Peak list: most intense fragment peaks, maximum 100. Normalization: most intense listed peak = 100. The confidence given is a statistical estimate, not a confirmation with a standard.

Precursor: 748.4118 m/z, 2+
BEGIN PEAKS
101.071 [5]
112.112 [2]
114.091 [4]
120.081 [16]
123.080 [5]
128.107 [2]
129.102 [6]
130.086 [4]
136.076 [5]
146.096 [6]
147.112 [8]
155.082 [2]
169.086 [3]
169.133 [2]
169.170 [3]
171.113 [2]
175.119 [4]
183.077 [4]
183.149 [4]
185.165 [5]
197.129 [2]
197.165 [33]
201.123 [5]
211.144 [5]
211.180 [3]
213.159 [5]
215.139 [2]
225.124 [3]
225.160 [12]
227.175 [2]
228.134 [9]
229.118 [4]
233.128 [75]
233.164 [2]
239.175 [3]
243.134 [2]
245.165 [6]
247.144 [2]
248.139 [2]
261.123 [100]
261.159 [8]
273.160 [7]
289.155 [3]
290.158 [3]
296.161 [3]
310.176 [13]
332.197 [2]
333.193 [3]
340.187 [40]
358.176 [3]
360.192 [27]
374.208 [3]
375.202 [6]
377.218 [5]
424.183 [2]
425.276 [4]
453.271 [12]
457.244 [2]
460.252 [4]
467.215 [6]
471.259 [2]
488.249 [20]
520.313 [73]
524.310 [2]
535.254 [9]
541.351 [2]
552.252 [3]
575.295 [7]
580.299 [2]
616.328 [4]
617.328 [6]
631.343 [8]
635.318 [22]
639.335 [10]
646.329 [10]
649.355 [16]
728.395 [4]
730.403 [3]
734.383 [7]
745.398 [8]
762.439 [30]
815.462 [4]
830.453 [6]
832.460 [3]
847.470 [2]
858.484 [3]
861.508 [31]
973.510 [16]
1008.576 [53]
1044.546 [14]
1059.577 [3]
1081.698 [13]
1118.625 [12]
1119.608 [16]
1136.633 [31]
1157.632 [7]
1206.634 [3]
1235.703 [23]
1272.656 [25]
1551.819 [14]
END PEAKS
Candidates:
1) [+26.0157]-SFVQFVLEPLYK - 85%
2) something unlisted - 15%
Modifications: an acetaldehyde adduct on the N-terminus; Monoisotopic mass: 1494.8123 Da; Bonds covered: 9 of 11; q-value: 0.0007
Fragment matches: 147.11: y1, 310.18: y2, 520.31: y4, 649.36: y5, 762.44: y6, 861.51: y7, 1008.58: y8, 1136.63: y9, 1235.70: y10, 261.12: b2, 360.19: b3, 488.25: b4, 635.32: b5, 734.38: b6, 847.47: b7, 129.10: y1-H2O, 130.09: y1-NH3, 631.34: y5-H2O, 1118.63: y9-H2O, 1119.61: y9-NH3, 233.13: a2, 332.20: a3, 460.25: a4, 183.15: int PL-CO, 185.17: int VL-CO, 211.14: int PL, 213.16: int VL, 215.14: int LE-CO, 225.12: int LE-H2O, 228.13: int VQ, 243.13: int LE, 247.14: int FV, 340.19: int LEP, 374.21: int PLY, 375.20: int FVQ, 453.27: int LEPL, 101.07: immonium Q, 120.08: immonium F, 136.08: immonium Y

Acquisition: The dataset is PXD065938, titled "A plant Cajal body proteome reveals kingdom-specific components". The material is from Nicotiana benthamiana. Recorded for this sample: material: leaf nuclear fractions and isolated Cajal bodies; extract: fluorescence-activated sorted nuclei and particles, crosslink reversed; method: label-free, Orbitrap Exploris 480, top20 HCD; pooled peak list. Digestion: trypsin. Note that fragments of known charge are reported as if singly charged.